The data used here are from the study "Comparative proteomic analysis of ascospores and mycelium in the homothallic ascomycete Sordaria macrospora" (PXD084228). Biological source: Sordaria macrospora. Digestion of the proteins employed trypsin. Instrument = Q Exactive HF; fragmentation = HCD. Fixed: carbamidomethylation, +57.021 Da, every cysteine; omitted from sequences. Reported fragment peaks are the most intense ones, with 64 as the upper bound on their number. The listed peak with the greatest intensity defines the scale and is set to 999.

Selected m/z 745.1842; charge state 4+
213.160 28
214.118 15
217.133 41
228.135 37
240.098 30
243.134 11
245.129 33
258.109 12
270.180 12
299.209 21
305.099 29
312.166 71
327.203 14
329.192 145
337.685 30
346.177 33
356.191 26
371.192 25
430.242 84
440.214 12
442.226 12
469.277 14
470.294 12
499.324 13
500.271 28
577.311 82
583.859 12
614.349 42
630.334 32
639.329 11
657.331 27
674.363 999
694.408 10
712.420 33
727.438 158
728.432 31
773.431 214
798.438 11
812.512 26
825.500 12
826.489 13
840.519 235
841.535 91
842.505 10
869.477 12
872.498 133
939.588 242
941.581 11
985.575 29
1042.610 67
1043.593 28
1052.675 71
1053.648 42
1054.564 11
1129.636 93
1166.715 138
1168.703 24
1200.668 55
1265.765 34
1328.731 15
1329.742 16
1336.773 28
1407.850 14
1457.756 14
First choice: KVSLADLIVLGGVAALEQASGLVVPFTPGR, probability 99%
Calculated monoisotopic mass: 2976.7012 Da
Precursor mass error: +2.2 ppm
Neutral mass: 2976.708 Da
Residues the ladder does not order: K1-A5, P28-R30
Assigned peaks: 213.160 internal IV, 214.118 internal GGV, 217.133 internal PF-28, 228.135 internal LGG, 240.098 internal EQ-18, 243.134 internal LE, 245.129 internal PF, 258.109 internal EQ, 270.180 internal VLG, 312.166 y3-17, 327.203 internal VLGG, 329.192 y3, 337.685 y6^2, 346.177 internal PFT, 371.192 internal LEQ, 430.242 y4, 470.294 b9^2, 499.324 b5, 577.311 y5, 583.859 b12^2, 614.349 b6, 657.331 y6-17, 674.363 y6, 727.438 b7, 773.431 y7, 825.500 b17^2, 840.519 b8, 872.498 y8, 939.588 b9, 985.575 y9, 1042.610 y10, 1052.675 b10, 1129.636 y11, 1166.715 b12, 1200.668 y12, 1265.765 b13, 1328.731 y13, 1329.742 y13 iso1, 1407.850 b15, 1457.756 y14